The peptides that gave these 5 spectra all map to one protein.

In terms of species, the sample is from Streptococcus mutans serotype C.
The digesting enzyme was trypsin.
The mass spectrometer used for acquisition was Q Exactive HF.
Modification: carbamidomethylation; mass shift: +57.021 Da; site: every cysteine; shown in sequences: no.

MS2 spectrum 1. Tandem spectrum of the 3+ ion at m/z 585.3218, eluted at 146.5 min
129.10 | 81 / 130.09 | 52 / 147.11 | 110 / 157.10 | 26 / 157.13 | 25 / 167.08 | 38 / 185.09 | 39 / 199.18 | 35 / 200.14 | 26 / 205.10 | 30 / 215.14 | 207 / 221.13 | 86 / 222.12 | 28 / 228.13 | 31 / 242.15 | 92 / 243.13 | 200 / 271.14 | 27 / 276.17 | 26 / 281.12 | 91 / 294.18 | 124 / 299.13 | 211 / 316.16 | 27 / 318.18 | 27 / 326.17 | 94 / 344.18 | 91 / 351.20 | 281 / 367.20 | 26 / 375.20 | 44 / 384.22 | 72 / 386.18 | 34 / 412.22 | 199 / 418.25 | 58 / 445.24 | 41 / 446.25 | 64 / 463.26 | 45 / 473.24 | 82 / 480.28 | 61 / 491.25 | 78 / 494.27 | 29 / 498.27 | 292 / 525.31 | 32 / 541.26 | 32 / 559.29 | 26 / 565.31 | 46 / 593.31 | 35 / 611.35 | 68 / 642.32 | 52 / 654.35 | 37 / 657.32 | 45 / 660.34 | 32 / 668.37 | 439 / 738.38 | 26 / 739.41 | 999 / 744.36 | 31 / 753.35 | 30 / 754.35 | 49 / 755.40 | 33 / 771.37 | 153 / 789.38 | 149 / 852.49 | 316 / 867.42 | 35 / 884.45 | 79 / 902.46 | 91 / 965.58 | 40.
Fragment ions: 129.10 y1-H2O, 130.09 y1-NH3, 147.11 y1, 157.10 internal PS-CO, 167.08 internal PS-H2O, 185.09 internal PS, 200.14 internal NL-CO, 205.10 internal FG, 215.14 a2, 228.13 internal NL, 242.15 internal IAG, 243.13 b2, 276.17 y2-H2O, 281.12 internal PSN-H2O, 294.18 y2, 299.13 internal PSN, 318.18 internal GLF, 326.17 b3-H2O, 344.18 b3, 351.20 y3, 375.20 internal GLFG, 412.22 internal PSNL, 463.26 a4, 473.24 b4-H2O, 491.25 b4, 498.27 y4, 611.35 y5, 657.32 b6-H2O, 668.37 y6, 739.41 y7, 771.37 b7-H2O, 789.38 b7, 852.49 y8, 884.45 b8-H2O, 902.46 b8, 965.58 y9
Candidate sequences:
#1 LETFPSNLIAGLFGFK: confident

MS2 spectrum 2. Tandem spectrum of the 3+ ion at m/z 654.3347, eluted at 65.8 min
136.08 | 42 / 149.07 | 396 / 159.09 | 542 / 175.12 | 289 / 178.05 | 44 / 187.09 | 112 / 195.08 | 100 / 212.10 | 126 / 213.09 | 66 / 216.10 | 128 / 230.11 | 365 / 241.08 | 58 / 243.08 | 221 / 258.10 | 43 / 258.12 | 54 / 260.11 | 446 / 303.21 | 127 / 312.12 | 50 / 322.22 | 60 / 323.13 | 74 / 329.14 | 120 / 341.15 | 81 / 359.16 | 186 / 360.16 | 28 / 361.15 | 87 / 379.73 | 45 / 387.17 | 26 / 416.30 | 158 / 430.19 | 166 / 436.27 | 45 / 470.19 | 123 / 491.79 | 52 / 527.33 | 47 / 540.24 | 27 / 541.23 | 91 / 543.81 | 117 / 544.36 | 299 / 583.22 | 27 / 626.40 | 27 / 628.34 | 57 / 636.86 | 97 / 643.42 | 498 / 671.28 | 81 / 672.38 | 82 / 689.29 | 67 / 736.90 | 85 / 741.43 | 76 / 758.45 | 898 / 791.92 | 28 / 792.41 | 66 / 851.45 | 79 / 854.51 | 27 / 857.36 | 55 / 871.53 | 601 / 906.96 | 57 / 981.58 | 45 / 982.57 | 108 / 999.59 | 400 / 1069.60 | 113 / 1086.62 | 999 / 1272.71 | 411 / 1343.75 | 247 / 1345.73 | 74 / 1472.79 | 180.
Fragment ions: 159.09 W immonium, 175.12 y1, 212.10 internal QT-H2O, 216.10 internal SQ, 230.11 internal QT, 243.08 b2-NH3, 258.12 internal AW, 260.11 b2, 303.21 y2, 322.22 y5^2, 329.14 internal QEA, 341.15 internal TQE-H2O, 359.16 internal TQE, 361.15 b3, 379.73 y6^2, 387.17 internal EAW, 416.30 y3, 430.19 internal TQEA, 436.27 y7^2, 491.79 y8-NH3^2, 527.33 y4-NH3, 543.81 y9^2, 544.36 y4, 626.40 y5-NH3, 628.34 y10-NH3^2, 636.86 y10^2, 643.42 y5, 671.28 b6-H2O, 672.38 y11^2, 689.29 b6, 736.90 y12^2, 741.43 y6-NH3, 758.45 y6, 791.92 y13-H2O^2, 792.41 y13-NH3^2, 851.45 y14^2, 854.51 y7-NH3, 857.36 b7-H2O, 871.53 y7, 906.96 y15-NH3^2, 981.58 y8-H2O, 982.57 y8-NH3, 999.59 y8, 1069.60 y9-NH3, 1086.62 y9, 1272.71 y10, 1343.75 y11, 1472.79 y12
Candidate sequences:
#1 MQTQEAWSQIDVQLKR: confident

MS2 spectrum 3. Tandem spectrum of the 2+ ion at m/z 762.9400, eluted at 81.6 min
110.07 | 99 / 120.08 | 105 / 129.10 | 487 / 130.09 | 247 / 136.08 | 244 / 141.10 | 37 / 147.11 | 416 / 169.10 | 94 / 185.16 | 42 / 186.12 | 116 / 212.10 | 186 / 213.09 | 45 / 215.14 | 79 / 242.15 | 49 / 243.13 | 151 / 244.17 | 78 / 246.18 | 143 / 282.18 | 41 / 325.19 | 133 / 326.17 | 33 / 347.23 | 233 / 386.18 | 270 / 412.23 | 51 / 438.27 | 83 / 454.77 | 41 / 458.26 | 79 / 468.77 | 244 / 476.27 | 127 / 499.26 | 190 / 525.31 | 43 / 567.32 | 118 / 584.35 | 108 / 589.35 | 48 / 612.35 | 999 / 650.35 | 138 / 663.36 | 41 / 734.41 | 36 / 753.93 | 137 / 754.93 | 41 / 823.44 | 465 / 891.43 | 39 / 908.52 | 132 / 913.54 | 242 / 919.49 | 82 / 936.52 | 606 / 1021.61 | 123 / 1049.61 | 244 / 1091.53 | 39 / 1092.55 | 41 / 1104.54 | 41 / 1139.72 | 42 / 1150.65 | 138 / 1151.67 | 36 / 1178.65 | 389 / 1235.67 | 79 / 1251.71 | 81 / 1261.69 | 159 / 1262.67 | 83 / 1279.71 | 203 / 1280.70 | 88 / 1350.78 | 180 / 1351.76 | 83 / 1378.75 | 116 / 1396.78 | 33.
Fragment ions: 129.10 y1-H2O, 130.09 y1-NH3, 147.11 y1, 212.10 internal PN, 215.14 internal LE-CO, 243.13 internal LE, 246.18 y2, 325.19 internal IPN, 347.23 y3, 386.18 b3, 412.23 b7^2, 438.27 internal LIPN, 458.26 y4-H2O, 468.77 b8^2, 476.27 y4, 499.26 b4, 525.31 b9^2, 567.32 internal PNLLE, 584.35 a5, 589.35 y5, 612.35 b5, 753.93 p-H2O^2, 823.44 b7, 913.54 y8, 919.49 b8-NH3, 936.52 b8, 1021.61 a9, 1049.61 b9, 1139.72 y10, 1150.65 a10, 1178.65 b10, 1251.71 a11, 1261.69 b11-H2O, 1262.67 b11-NH3, 1279.71 b11, 1350.78 y12-H2O, 1351.76 y12-NH3, 1378.75 b12
Candidate sequences:
#1 RNDLIPNLLETVK: confident
Probable second peptide in the scan: GALELVIKPYDTYQTFDGDGQATSAEKK (4+), giving 242.15 b3, 663.36 y6, 734.41 y7, 1091.53 y11

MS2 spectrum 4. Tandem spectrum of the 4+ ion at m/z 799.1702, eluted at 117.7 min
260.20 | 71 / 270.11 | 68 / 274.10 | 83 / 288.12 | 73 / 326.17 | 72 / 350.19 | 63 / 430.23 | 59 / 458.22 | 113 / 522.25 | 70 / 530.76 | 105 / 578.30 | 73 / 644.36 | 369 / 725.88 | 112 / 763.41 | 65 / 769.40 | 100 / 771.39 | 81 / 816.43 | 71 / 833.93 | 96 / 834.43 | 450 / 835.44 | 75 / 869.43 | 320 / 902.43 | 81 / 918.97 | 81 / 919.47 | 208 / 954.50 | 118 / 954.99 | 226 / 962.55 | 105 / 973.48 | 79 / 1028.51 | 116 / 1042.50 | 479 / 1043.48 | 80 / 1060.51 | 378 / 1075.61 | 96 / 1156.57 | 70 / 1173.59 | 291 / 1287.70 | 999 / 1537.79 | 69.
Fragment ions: 260.20 y2, 270.11 internal AES-H2O, 274.10 b3, 288.12 internal AES, 326.17 internal PDL, 430.23 a5, 458.22 b5, 522.25 b11-NH3^2, 530.76 b11^2, 578.30 b12-H2O^2, 644.36 y11^2, 725.88 y12^2, 763.41 y6, 769.40 y13^2, 771.39 b8, 833.93 y14^2, 869.43 y15^2, 902.43 b9, 918.97 y16^2, 954.50 y17^2, 962.55 y8, 973.48 b10, 1042.50 b11-H2O, 1043.48 b11-NH3, 1060.51 b11, 1075.61 y9, 1156.57 b12-NH3, 1173.59 b12, 1287.70 y11, 1537.79 y13
Candidate sequences:
#1 ASDALGKQMASILAVAESYPDLKANQNFLK: confident

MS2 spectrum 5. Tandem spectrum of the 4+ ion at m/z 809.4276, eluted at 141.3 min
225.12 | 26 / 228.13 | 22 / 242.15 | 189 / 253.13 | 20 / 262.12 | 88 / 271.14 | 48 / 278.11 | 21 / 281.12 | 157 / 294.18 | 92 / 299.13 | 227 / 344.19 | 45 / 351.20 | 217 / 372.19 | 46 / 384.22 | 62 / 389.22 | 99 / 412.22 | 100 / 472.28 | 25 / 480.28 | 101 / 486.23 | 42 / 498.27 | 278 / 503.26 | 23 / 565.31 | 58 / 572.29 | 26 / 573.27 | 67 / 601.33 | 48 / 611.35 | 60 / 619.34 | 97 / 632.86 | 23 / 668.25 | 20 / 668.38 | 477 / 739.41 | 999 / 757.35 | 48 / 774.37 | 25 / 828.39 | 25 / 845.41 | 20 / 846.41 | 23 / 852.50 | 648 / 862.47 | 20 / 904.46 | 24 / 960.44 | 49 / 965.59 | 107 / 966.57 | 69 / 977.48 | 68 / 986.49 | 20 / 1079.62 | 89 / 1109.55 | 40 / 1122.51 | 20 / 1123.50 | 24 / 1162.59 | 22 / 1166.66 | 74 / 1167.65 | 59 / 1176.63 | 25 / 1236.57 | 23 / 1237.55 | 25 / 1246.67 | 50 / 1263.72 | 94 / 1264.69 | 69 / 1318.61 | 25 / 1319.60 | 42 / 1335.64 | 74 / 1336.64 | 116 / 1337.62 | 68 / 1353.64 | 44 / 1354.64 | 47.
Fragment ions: 225.12 b2-NH3, 228.13 internal NL, 242.15 b2, 262.12 internal FN, 278.11 internal NY, 281.12 internal PSN-H2O, 294.18 y2, 299.13 internal PSN, 351.20 y3, 372.19 b3-NH3, 389.22 b3, 412.22 internal PSNL, 472.28 internal KLET, 486.23 b4-NH3, 498.27 y4, 503.26 b4, 572.29 b5-H2O, 573.27 b5-NH3, 611.35 y5, 668.38 y6, 739.41 y7, 774.37 b7-H2O, 845.41 b8-H2O, 846.41 b8-NH3, 852.50 y8, 960.44 b9-NH3, 965.59 y9, 977.48 b9, 986.49 b17^2, 1079.62 y10, 1122.51 b10-H2O, 1123.50 b10-NH3, 1166.66 y11, 1236.57 b11-H2O, 1237.55 b11-NH3, 1246.67 y12-NH3, 1263.72 y12, 1335.64 b12-H2O, 1336.64 b12-H2O isotope, 1353.64 b12, 1354.64 b12 isotope
Candidate sequences:
#1 QLFNSTTANYNVKLETFPSNLIAGLFGFK: confident

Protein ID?
LemA family protein (lemA, Q93D94).

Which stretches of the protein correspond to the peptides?
MQTQEAWSQIDVQLKR (29-44), RNDLIPNLLETVK (45-57), ASDALGKQMASILAVAESYPDLKANQNFLK (89-118), QLFNSTTANYNVKLETFPSNLIAGLFGFK (135-163), LETFPSNLIAGLFGFK (148-163).

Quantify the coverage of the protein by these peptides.
88 of 186 amino acid residues (47%).